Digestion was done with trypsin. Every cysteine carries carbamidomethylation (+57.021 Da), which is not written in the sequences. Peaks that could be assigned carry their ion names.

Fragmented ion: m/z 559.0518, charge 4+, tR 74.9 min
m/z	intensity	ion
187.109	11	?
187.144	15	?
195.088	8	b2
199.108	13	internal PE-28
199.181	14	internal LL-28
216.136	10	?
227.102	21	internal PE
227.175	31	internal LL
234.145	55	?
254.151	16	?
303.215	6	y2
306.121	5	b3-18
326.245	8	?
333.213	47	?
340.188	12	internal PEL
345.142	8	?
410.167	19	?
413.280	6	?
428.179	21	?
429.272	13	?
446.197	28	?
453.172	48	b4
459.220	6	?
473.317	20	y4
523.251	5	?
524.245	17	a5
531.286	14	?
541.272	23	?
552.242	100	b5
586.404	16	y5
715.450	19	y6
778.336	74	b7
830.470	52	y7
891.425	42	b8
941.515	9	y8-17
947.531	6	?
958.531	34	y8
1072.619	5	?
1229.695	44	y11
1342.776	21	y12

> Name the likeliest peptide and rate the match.
HGEEVPELLGTIQN(deam)ELGIRK (prob. 99%)